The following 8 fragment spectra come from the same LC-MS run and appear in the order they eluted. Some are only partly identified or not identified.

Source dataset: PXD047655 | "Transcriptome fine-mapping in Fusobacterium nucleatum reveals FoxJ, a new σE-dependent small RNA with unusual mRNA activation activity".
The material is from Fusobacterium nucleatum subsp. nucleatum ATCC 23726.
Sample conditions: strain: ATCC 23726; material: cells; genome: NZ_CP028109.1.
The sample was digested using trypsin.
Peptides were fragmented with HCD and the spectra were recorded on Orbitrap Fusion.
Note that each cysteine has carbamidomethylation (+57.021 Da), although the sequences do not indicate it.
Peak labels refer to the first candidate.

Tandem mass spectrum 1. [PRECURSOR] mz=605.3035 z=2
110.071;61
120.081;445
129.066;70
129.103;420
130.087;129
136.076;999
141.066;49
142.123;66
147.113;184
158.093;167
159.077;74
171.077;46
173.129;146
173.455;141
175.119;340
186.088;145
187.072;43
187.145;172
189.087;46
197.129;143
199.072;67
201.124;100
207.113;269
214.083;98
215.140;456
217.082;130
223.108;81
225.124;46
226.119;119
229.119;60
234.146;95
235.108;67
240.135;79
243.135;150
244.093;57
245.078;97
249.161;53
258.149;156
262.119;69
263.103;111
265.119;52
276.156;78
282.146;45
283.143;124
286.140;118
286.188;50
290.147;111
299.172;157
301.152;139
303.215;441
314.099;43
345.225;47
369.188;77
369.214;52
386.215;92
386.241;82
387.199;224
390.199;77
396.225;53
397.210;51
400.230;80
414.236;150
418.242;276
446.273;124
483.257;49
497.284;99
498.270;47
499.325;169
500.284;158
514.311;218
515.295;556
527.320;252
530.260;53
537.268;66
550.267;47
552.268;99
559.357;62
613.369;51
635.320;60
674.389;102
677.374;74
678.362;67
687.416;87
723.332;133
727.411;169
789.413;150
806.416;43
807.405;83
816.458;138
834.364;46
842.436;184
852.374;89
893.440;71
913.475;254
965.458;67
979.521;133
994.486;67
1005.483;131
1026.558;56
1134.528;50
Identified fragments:
* 147.113 = y1 +K
* 276.156 = y2 +E
* 390.199 = y3 +N
* 537.268 = y4 +F
* 723.332 = y6 +GE
* 852.374 = y7 +E
* 965.458 = y8 +L
* 243.135 = b2 +EI
* 129.103 = y1-H2O
* 130.087 = y1-NH3
* 834.364 = y7-H2O
* 225.124 = b2-H2O
* 215.140 = a2
* 120.081 = immonium F
Putative peptide: EILEGEFNEK isolated at M+2 - 90%
Intensity explained: 18%; Precursor neutral mass: 1208.592 Da (M+2 peak)

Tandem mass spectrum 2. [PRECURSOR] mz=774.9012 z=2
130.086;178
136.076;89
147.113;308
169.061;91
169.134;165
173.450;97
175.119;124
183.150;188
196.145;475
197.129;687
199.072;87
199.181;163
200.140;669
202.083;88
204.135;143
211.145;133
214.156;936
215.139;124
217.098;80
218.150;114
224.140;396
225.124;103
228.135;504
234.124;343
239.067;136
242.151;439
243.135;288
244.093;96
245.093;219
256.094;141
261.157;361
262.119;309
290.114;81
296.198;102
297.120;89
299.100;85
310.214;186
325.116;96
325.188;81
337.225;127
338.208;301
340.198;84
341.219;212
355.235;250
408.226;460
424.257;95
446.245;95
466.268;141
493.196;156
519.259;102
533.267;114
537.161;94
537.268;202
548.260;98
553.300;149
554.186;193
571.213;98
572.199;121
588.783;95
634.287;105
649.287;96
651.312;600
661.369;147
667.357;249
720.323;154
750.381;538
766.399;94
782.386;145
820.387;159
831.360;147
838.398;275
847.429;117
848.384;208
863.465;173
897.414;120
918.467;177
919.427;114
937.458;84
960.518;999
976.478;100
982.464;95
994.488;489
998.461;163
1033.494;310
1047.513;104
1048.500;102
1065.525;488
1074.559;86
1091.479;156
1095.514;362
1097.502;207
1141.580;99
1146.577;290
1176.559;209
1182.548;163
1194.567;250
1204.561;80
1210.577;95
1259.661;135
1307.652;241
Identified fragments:
* 147.113 = y1 +K
* 204.135 = y2 +G
* 261.157 = y3 +G
* 408.226 = y4 +F
* 537.268 = y5 +E
* 651.312 = y6 +N
* 750.381 = y7 +V
* 863.465 = y8 +I
* 960.518 = y9 +P
* 1074.559 = y10 +N
* 130.086 = y1-NH3
* 519.259 = y5-H2O
* 634.287 = y6-NH3
* 262.119 = int. FGG
* 310.214 = int. PIV
* 325.188 = int. NPI
* 424.257 = int. NPIV
* 553.300 = int. PIVNE
Putative peptide: KGSSNNPIVNEFGGK isolated at M+1 - 98%
Intensity explained: 24%; Precursor neutral mass: 1547.788 Da (M+1 peak)

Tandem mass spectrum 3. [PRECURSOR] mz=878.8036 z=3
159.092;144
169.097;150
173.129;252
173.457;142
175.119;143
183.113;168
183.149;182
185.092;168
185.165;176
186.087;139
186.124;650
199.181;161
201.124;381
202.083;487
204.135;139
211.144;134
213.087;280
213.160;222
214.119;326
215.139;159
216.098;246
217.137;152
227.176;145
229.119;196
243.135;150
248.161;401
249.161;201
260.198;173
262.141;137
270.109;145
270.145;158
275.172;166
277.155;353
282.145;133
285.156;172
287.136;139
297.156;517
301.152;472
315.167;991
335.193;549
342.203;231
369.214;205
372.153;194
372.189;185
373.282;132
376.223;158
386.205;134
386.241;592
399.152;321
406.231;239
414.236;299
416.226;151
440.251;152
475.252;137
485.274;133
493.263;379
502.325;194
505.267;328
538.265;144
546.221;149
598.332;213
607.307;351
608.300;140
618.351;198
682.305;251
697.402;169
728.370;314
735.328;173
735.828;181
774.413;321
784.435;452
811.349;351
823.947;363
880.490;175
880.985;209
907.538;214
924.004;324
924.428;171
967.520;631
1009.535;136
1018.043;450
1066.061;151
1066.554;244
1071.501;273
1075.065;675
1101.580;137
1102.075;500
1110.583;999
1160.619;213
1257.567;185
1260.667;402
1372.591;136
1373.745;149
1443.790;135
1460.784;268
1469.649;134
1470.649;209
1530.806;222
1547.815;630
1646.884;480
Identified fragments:
* 248.161 = y2 +TK
* 335.193 = y3 +S
* 406.231 = y4 +A
* 493.263 = y5 +S
* 607.307 = y6 +N
* 1460.784 = y14
* 1547.815 = y15 +S
* 774.413 = y15(2+)
* 1646.884 = y16 +V
* 823.947 = y16(2+)
* 880.490 = y17(2+) +I
* 924.004 = y18(2+) +S
* 967.520 = y19(2+) +S
* 1018.043 = y20(2+) +T
* 1075.065 = y21(2+) +N
* 1110.583 = y22(2+) +A
* 201.124 = b2 +LS
* 315.167 = b3 +N
* 414.236 = b4 +V
* 485.274 = b5 +A
* 475.252 = y5-H2O
* 1009.535 = y20-NH3(2+)
* 1066.061 = y21-H2O(2+)
* 1066.554 = y21-NH3(2+)
* 1101.580 = y22-H2O(2+)
* 1102.075 = y22-NH3(2+)
* 183.113 = b2-H2O
* 297.156 = b3-H2O
* 173.129 = a2
* 386.241 = a4
* 185.165 = int. IV-CO
* 186.087 = int. AN
* 186.124 = int. NV-CO
* 202.083 = int. SN
* 213.160 = int. IV
* 214.119 = int. NV
* 216.098 = int. NT
* 285.156 = int. NVA
* 287.136 = int. ANT
* 301.152 = int. SNV
* 372.189 = int. SNVA
* 386.205 = int. VANT
* 880.985 = y17(2+) 13C
Putative peptide: LSNVANTSSIVSSLGNRVNINSASTK isolated at M+1 - 99%
Intensity explained: 58%; Precursor neutral mass: 2633.389 Da (M+1 peak)

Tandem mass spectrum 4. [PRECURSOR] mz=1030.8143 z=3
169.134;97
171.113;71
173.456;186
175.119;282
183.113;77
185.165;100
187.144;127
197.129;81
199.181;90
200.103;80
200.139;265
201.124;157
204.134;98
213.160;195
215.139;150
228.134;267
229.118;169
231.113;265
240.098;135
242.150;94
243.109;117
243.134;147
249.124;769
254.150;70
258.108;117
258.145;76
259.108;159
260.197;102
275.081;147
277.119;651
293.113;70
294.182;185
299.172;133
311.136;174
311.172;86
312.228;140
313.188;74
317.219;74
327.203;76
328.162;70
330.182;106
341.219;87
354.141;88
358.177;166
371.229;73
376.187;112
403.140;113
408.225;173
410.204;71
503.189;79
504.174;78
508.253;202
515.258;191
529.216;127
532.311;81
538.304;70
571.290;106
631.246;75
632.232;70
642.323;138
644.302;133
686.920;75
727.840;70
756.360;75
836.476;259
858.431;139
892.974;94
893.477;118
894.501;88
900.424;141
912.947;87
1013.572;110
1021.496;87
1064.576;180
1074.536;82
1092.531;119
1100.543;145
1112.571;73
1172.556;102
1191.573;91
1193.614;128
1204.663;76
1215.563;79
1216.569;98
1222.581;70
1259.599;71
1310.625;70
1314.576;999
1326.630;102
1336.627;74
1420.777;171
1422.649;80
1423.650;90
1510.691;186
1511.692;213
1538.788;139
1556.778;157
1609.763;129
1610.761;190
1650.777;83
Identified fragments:
* 294.182 = y2 +FK
* 408.225 = y3 +N
* 571.290 = y4 +Y
* 642.323 = y5 +A
* 756.360 = y6 +N
* 900.424 = y8 +GS
* 1100.543 = y10 +SI
* 1215.563 = y11 +D
* 1510.691 = y14 +GHT
* 1609.763 = y15 +V
* 1172.556 = y21(2+)
* 277.119 = b2 +EF
* 376.187 = b3 +V
* 259.108 = b2-H2O
* 358.177 = b3-H2O
* 249.124 = a2
* 258.145 = int. SIG
* 354.141 = int. HTD
* 371.229 = int. TIVG
* 1216.569 = y11 13C
* 1511.692 = y14 13C
* 1610.761 = y15 13C
Putative peptide: EFVEQNN(+0.98)YEITIVGHTDSIGSNAYNFK - 50% or EFVEQN(+0.98)NYEITIVGHTDSIGSNAYNFK - 10%
Precursor neutral mass: 3089.421 Da

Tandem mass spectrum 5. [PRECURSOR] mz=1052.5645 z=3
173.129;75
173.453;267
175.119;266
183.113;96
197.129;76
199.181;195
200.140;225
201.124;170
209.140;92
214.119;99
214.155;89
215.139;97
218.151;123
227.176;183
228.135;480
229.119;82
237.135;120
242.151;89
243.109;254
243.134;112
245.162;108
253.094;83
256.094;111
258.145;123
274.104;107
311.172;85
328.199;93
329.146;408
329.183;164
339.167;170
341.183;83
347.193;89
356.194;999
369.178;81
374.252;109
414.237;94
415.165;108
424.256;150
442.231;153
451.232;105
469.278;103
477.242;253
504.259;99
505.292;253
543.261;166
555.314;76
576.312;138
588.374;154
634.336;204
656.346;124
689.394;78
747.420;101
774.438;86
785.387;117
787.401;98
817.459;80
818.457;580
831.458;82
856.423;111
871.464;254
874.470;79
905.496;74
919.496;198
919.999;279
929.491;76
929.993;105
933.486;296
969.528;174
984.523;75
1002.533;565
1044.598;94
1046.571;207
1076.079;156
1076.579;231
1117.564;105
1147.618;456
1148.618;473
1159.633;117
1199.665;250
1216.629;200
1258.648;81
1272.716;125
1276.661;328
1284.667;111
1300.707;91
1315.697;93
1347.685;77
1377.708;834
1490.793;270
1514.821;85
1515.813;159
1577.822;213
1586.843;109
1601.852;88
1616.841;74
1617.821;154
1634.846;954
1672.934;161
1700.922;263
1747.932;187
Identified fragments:
* 218.151 = y2 +AK
* 347.193 = y3 +E
* 588.374 = y5 +KI
* 774.438 = y7 +AD
* 1002.533 = y9 +PM
* 1117.564 = y10 +D
* 1216.629 = y11 +V
* 1315.697 = y12 +V
* 214.119 = b2 +VN
* 329.146 = b3 +D
* 442.231 = b4 +I
* 555.314 = b5 +I
* 1514.821 = b13
* 1601.852 = b14 +S
* 1700.922 = b15 +V
* 919.496 = b16(2+) +H
* 1076.079 = b19(2+) +VVD
* 200.140 = y2-H2O
* 201.124 = y2-NH3
* 329.183 = y3-H2O
* 984.523 = y9-H2O
* 414.237 = a4
* 1672.934 = a15
* 919.999 = b16(2+) 13C
* 1076.579 = b19(2+) 13C
* 1515.813 = b13 13C
Putative peptide: VNDIILELREYGVSVHVVDPMADKIEAK isolated at M+3 - 99%
Intensity explained: 24%; Precursor neutral mass: 3154.672 Da (M+3 peak)

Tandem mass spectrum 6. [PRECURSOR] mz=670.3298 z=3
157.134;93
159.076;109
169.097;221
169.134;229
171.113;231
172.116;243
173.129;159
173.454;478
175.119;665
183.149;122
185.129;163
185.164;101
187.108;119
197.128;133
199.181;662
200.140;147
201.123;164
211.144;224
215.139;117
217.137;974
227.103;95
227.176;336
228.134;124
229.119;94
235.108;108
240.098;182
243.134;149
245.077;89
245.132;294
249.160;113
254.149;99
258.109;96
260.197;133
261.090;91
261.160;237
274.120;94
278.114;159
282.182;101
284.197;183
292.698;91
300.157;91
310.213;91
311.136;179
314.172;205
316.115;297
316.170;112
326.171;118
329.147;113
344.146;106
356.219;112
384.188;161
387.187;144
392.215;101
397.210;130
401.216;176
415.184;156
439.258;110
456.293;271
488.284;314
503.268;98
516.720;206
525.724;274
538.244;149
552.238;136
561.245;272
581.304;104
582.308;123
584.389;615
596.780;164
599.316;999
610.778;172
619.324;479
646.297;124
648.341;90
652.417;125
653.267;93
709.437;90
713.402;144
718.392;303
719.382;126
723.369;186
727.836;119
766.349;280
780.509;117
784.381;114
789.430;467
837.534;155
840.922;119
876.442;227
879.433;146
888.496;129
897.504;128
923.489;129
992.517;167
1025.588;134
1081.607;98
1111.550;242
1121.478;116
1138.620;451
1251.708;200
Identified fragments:
* 175.119 = y1 +R
* 488.284 = y4 +ALE
* 619.324 = y5 +M
* 718.392 = y6 +V
* 789.430 = y7 +A
* 888.496 = y8 +V
* 727.836 = y14(2+)
* 784.381 = y15(2+) +I
* 840.922 = y16(2+) +I
* 876.442 = y17(2+) +A
* 258.109 = b2 +EQ
* 329.147 = b3 +A
* 1121.478 = b11
* 240.098 = b2-H2O
* 311.136 = b3-H2O
Putative peptide: EQAIIAEEAGAVAVMALER with a calcium ion in place of two protons (+37.947 Da) (unlocalised) - 90%
Precursor neutral mass: 2007.968 Da

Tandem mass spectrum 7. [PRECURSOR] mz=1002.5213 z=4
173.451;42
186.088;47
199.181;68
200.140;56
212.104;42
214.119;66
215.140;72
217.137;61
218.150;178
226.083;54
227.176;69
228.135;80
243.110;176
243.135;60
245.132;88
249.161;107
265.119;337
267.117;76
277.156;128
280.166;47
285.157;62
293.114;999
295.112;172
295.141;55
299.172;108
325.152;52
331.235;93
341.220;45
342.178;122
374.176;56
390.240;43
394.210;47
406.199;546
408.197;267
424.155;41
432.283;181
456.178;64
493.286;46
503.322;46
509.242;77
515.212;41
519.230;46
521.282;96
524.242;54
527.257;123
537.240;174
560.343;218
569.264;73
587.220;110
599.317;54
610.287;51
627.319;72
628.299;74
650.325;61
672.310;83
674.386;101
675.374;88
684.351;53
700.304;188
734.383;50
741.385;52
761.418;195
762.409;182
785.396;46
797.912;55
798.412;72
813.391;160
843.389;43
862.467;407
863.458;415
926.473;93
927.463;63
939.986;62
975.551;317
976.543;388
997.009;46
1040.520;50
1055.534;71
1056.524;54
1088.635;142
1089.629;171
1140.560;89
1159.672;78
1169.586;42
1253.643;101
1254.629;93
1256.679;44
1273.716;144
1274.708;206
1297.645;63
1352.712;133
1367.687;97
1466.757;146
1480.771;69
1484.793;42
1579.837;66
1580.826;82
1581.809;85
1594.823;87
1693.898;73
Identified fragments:
* 218.150 = y2 +AK
* 331.235 = y3 +I
* 432.283 = y4 +T
* 503.322 = y5 +A
* 560.343 = y6 +G
* 674.386 = y7 +N
* 761.418 = y8 +S
* 862.467 = y9 +T
* 975.551 = y10 +L
* 1088.635 = y11 +L
* 1159.672 = y12 +A
* 1273.716 = y13 +N
* 293.114 = b2 +YE
* 406.199 = b3 +I
* 537.240 = b4 +M
* 700.304 = b5 +Y
* 813.391 = b6 +I
* 926.473 = b7 +I
* 1040.520 = b8 +N
* 1367.687 = b23(2+)
* 200.140 = y2-H2O
* 1256.679 = y13-NH3
* 519.230 = b4-H2O
* 265.119 = a2
* 509.242 = a4
* 672.310 = a5
* 785.396 = a6
* 186.088 = int. NA
* 199.181 = int. II-CO
* 212.104 = int. NP
* 214.119 = int. VN
* 215.140 = int. LT
* 217.137 = int. IM-CO
* 227.176 = int. II
* 228.135 = int. IN
* 243.110 = int. NGA
* 243.135 = int. EI
* 245.132 = int. IM
* 249.161 = int. YI-CO
* 267.117 = int. MY-CO
* 277.156 = int. YI
* 285.157 = int. VNA
* 295.112 = int. MY
* 299.172 = int. NAL
* 341.220 = int. IIN
* 342.178 = int. QVN
* 374.176 = int. EIM
* 390.240 = int. YII
* 408.197 = int. IMY
* 521.282 = int. IMYI
Putative peptide: YEIMYIINPTVLEEGREELVN(+0.98)QVNALLTSNGATIAK - 45% or YEIMYIINPTVLEEGREELVNQ(+0.98)VNALLTSNGATIAK - 15% or YEIMYIINPTVLEEGREELVNQVN(+0.98)ALLTSNGATIAK - 15% or YEIMYIINPTVLEEGREELVNQVNALLTSNGATIAK isolated at M+1 - 10%
Precursor neutral mass: 4006.056 Da

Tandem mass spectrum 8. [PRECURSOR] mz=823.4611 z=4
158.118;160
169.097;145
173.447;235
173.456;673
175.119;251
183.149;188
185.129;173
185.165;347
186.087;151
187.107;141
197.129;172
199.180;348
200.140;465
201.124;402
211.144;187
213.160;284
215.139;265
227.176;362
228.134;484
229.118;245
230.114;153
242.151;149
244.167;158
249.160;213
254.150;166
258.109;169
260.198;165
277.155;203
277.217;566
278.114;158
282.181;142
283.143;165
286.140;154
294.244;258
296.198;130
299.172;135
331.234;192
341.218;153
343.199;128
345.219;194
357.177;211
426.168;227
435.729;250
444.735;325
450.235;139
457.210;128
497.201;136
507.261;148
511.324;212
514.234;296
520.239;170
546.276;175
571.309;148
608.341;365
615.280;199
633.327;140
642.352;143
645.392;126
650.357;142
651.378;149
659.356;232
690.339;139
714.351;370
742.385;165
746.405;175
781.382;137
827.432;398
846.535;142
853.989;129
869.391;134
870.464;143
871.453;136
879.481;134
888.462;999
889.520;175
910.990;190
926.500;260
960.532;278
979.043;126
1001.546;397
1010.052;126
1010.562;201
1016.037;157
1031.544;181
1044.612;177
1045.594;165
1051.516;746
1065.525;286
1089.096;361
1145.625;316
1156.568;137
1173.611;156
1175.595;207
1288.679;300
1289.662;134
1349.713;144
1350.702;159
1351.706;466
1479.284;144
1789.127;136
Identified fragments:
* 260.198 = y2 +LK
* 331.234 = y3 +A
* 608.341 = y5 +YN
* 889.520 = y8 +PAI
* 910.990 = y16(2+)
* 960.532 = y17(2+) +V
* 1010.052 = y18(2+) +V
* 1045.594 = y19(2+) +A
* 1089.096 = y20(2+) +S
* 1145.625 = y21(2+) +I
* 546.276 = b5
* 659.356 = b6 +I
* 888.462 = b8 +TQ
* 444.735 = b8(2+)
* 1001.546 = b9 +I
* 742.385 = b7-H2O
* 870.464 = b8-H2O
* 435.729 = b8-H2O(2+)
* 282.181 = int. LPA
* 299.172 = int. NAL
* 343.199 = int. ITQ
* 520.239 = int. FKDE
* 1010.562 = y18(2+) 13C
Putative peptide: MNK(+14.02)GTITQIISAVVDIAFKDELPAIYNALK - 35%
Precursor neutral mass: 3289.815 Da